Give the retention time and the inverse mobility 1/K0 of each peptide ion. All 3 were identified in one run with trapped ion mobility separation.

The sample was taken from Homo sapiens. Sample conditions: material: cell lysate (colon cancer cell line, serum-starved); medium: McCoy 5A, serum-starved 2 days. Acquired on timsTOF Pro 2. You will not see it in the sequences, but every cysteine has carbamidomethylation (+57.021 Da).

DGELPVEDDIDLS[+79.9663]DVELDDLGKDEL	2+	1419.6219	98.4	1.380
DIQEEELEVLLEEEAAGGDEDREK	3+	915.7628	80.5	1.063
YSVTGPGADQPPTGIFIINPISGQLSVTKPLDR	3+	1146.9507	91.6	1.053